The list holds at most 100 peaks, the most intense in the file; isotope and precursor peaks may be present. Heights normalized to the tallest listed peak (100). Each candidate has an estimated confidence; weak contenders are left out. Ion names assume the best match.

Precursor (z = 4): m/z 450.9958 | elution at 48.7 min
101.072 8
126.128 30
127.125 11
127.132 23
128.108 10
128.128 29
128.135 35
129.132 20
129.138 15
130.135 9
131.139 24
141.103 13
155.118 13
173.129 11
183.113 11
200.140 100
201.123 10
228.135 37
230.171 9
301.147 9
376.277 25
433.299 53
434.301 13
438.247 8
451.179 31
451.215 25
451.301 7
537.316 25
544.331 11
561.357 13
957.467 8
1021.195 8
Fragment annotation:
  376.277 y1
  433.299 y2
  561.357 y4
  544.331 y4-NH3
  230.171 tag ion
  126.128 tag reporter
  127.125 tag reporter
  127.132 tag reporter
  128.128 tag reporter
  128.135 tag reporter
  129.132 tag reporter
  129.138 tag reporter
  130.135 tag reporter
  131.139 tag reporter
  434.301 y2 isotope
Suggested sequence: (ac)-AGPRPVVLS(ph)GPSGAGK(tmt)
Match confidence: 35%
Also possible: (ac)-AGPRPVVLSGPS(ph)GAGK(tmt) [20%]
Too few site-determining ions to place the modification firmly.
Neutral mass: 1799.954 Da

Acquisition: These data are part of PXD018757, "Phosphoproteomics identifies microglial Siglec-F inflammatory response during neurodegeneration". Organism: Mus musculus. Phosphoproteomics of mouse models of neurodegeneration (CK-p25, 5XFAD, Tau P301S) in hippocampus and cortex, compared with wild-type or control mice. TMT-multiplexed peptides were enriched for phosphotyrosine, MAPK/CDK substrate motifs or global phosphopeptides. Recorded for this sample: method: TMT labelled, phosphopeptide enrichment, LC-MS/MS. Protein digestion was performed with trypsin. Which fragmentation method? HCD.